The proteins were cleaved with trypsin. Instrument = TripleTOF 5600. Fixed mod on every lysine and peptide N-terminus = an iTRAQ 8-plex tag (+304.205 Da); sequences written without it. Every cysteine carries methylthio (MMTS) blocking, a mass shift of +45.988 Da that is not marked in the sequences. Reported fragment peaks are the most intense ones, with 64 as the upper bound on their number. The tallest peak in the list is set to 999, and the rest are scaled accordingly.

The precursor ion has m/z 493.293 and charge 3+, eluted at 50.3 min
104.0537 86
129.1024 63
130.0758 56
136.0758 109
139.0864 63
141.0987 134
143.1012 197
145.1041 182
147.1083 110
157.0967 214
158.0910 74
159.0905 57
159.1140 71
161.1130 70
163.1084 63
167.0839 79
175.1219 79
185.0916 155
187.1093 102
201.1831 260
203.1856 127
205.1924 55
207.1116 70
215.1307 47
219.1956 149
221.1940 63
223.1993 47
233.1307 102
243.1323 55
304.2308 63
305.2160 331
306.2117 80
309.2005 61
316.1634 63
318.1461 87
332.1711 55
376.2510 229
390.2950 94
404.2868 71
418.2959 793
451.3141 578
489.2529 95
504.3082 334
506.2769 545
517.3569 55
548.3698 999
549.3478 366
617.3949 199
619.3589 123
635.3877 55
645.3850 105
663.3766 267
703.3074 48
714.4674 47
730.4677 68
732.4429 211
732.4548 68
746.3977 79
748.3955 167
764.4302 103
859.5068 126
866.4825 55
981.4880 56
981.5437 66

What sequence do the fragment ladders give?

Since the precursor at m/z 493.293 has charge 3+, its neutral mass is 1476.857 Da.

From the C-terminus, the y series, with water plus one proton (19.018) as its origin:
y1 175.1219: +156.1041 = R
y ion 506.2769: +331.1550 = a stretch that the mass alone does not identify
y ion 619.3589: +113.0820 = L/I
y ion 748.3955: +129.0366 = E
End of the y ladder to MH+: 729.47 = a stretch that the mass alone does not identify

We read the b series from the N-terminus, starting from a proton (1.007):
b1 376.2510: +375.2437 = A with the terminal +304.21
b2 504.3082: +128.0572 = Q
b3 617.3949: +113.0867 = L/I
b4 730.4677: +113.0728 = L/I
b5 859.5068: +129.0391 = E

Sequence with mass gaps: AQLLEL[331.1550]R. Leu and Ile weigh the same, so both are written L.

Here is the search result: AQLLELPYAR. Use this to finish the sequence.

PYA weighs 331.153, for the gap of 331.1550.
Calculated mass 1476.861 Da; observed 1476.857 Da.

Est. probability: 0.99
Fragment assignments: [(136.08, "Imm-Y"), (158.09, "y1-NH3"), (175.12, "y1"), (305.22, "intact tag"), (376.25, "b1"), (489.25, "y4-NH3"), (504.31, "b2"), (506.28, "y4"), (617.39, "b3"), (619.36, "y5"), (730.47, "b4"), (748.40, "y6"), (859.51, "b5")]